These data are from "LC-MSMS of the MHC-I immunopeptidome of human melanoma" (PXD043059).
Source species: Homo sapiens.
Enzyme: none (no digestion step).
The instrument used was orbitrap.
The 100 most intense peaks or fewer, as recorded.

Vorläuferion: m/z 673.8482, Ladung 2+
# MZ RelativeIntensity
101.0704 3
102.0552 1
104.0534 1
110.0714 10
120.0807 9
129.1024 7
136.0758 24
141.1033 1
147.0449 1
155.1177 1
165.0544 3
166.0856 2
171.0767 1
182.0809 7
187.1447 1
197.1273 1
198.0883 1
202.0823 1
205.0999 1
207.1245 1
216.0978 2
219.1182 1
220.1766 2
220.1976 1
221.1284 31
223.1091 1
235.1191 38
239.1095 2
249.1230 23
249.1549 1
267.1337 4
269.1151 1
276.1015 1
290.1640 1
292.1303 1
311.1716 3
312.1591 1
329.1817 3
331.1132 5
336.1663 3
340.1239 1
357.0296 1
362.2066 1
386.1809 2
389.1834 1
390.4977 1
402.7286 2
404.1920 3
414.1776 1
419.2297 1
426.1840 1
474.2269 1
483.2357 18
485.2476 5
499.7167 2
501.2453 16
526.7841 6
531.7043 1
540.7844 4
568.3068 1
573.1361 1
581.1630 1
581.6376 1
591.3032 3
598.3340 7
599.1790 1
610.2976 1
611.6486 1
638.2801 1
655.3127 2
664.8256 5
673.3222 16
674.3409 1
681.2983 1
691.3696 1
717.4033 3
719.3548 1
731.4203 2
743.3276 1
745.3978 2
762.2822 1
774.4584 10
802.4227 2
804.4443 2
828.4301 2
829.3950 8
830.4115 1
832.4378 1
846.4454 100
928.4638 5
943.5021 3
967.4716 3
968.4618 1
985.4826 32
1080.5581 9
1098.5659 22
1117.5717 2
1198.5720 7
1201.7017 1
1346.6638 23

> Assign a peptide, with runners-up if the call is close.
1. TFIGVGRDPHTF - secure, 99%

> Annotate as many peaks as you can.
immonium H = 110.0714, immonium F = 120.0807, y1 = 166.0856, internal PH-CO = 207.1245, a2 = 221.1284, internal PH = 235.1191, b2 = 249.1230, y2 = 267.1337, internal PHT = 336.1663, b3 = 362.2066, y3-H2O = 386.1809, y3 = 404.1920, b4 = 419.2297, y4-H2O = 483.2357, y4 = 501.2453, b10(2+) = 540.7844, b11(2+) = 591.3032, b7 = 731.4203, b8-H2O = 828.4301, y7 = 829.3950, b8 = 846.4454, y8 = 928.4638, b9 = 943.5021, y9-H2O = 967.4716, y9-NH3 = 968.4618, y9 = 985.4826, b10 = 1080.5581, y10 = 1098.5659

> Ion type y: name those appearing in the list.
y1, y2, y3, y4, y7, y8, y9 and y10.